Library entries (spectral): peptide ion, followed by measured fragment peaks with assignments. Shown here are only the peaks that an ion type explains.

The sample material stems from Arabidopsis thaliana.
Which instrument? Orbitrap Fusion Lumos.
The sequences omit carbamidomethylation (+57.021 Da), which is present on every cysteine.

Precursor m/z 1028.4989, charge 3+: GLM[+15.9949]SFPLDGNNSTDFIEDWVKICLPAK
> 120.081; 11% <immonium F>
> 129.103; 8% <y1-H2O>
> 143.118; 5% <a2>
> 159.092; 5% <immonium W>
> 171.113; 8% <b2>
> 217.064; 6% <internal M[+15.9949]S-H2O>
> 235.075; 8% <internal M[+15.9949]S>
> 315.203; 25% <y3>
> 318.148; 14% <b3>
> 326.171; 4% <internal PLD>
> 382.143; 4% <internal M[+15.9949]SF>
> 387.170; 15% <b4-H2O>
> 387.203; 7% <internal ICL>
> 405.180; 8% <b4>
> 428.288; 5% <y4>
> 524.255; 18% <a5>
> 534.239; 18% <b5-H2O>
> 552.247; 7% <b5>
> 588.319; 11% <y5>
> 701.404; 10% <y6>
> 829.496; 13% <y7>
> 928.564; 5% <y8>
> 961.494; 5% <y16^2+>
> 1104.046; 15% <y19^2+>
> 1114.649; 7% <y9>
> 1161.558; 14% <y20^2+>
> 1218.102; 4% <y21^2+>
> 1229.681; 5% <y10>
> 1257.621; 8% <y22-H2O^2+>
> 1258.121; 18% <y22-NH3^2+>
> 1266.628; 100% <y22^2+>
> 1340.170; 6% <y23^2+>
> 1358.715; 10% <y11>
> 1383.687; 6% <y24^2+>
> 1618.870; 4% <y13>
Assignment confidence: firm, 99%

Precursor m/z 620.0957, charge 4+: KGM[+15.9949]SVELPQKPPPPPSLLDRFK
> 120.081; 10% <immonium F>
> 129.103; 63% <y1-H2O>
> 147.113; 11% <y1>
> 169.097; 11% <b2-NH3>
> 226.119; 23% <internal PQ>
> 354.214; 20% <internal PQK>
> 404.554; 25% <b11^3+>
> 436.904; 18% <b12^3+>
> 437.240; 19% <b12^3+ isotope>
> 455.263; 20% <y12^3+>
> 536.812; 19% <y9^2+>
> 548.321; 13% <internal PQKPP>
> 557.801; 43% <b10^2+>
> 565.311; 22% <y4>
> 573.000; 11% <y15^3+>
> 585.339; 32% <y10^2+>
> 606.327; 100% <b11^2+>
> 615.843; 12% <precursor-NH3^4+>
> 616.094; 17% <precursor-NH3^4+ isotope>
> 633.865; 32% <y11^2+>
> 645.373; 10% <internal PQKPPP>
> 648.303; 42% <b6>
> 654.854; 28% <b12^2+>
> 678.395; 36% <y5>
> 682.392; 76% <y12^2+>
> 697.389; 10% <b7-CH4SO>
> 761.388; 65% <b7>
> 791.481; 18% <y6>
> 843.951; 10% <b16^2+>
> 858.995; 14% <y15^2+>
> 878.513; 29% <y7>
> 975.564; 95% <y8>
> 986.500; 29% <b9>
> 1072.618; 27% <y9>
> 1114.593; 11% <b10>
> 1169.668; 11% <y10>
Assignment confidence: firm, 99%

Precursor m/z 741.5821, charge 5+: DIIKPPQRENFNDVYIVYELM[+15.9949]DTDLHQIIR
> 120.081; 18% <immonium F>
> 136.076; 100% <immonium Y>
> 175.119; 21% <y1>
> 201.124; 28% <a2>
> 229.119; 29% <b2>
> 235.144; 14% <internal VY-CO>
> 242.187; 15% <internal IK>
> 249.160; 11% <internal YI-CO>
> 263.139; 11% <internal VY>
> 265.118; 9% <internal YE-CO>
> 277.155; 9% <internal YI>
> 288.203; 13% <y2>
> 293.113; 23% <internal YE>
> 342.203; 12% <b3>
> 392.182; 8% <internal VYE>
> 401.288; 11% <y3>
> 529.346; 25% <y4>
> 554.943; 8% <y13^3+>
> 597.321; 9% <y10-CH4SO^2+>
> 629.317; 27% <y10^2+>
> 653.861; 14% <y11-CH4SO^2+>
> 666.405; 25% <y5>
> 676.852; 12% <y11-H2O^2+>
> 685.859; 44% <y11^2+>
> 718.383; 12% <y12-CH4SO^2+>
> 750.379; 31% <y12^2+>
> 779.490; 18% <y6>
> 784.398; 94% <b13^2+>
> 799.913; 22% <y13-CH4SO^2+>
> 831.913; 67% <y13^2+>
> 833.932; 88% <b14^2+>
> 849.452; 10% <y14-CH4SO^2+>
> 881.448; 39% <y14^2+>
> 894.520; 13% <y7>
> 915.464; 82% <b15^2+>
> 937.992; 9% <y15^2+>
> 972.008; 35% <b16^2+>
> 995.563; 14% <y8>
> 1021.540; 11% <b17^2+>
> 1110.592; 24% <y9>
> 1193.641; 10% <y10-CH4SO>
> 1257.629; 12% <y10>
Assignment confidence: firm, 99%